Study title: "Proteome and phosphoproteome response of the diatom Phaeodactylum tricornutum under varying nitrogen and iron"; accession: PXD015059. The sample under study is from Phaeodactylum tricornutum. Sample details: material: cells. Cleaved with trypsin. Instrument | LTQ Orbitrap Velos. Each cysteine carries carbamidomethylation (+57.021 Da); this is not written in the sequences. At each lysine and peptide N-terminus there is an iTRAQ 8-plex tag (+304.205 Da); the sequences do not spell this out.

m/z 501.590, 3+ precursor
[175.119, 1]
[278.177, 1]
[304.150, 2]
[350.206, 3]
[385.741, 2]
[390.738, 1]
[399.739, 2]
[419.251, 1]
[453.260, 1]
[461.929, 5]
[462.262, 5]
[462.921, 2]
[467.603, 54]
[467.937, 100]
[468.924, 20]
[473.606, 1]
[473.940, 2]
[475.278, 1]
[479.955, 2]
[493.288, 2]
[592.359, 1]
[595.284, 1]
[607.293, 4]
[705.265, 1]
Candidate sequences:
  LHGSVPHS[+79.9663]ER - 90%
Modified residues: phosphorylation on S8
Formula: C54[13C]7H100N20[15N]O21P
Share of listed intensity explained: 16%
Species: Phaeodactylum tricornutum
Precursor neutral mass: 1501.748 Da
Order not fixed by the main ion series: L1-H2, G3-S4, P6-E9
Assignments:
- 468.92: precursor-H3PO4^3
- 607.29: y5-H3PO4
- 350.21: b4^2
- 304.15: y5-H3PO4^2
- 399.74: b5^2
- 390.74: b5-H2O^2
- 705.27: y5
- 175.12: y1
- 278.18: b2^2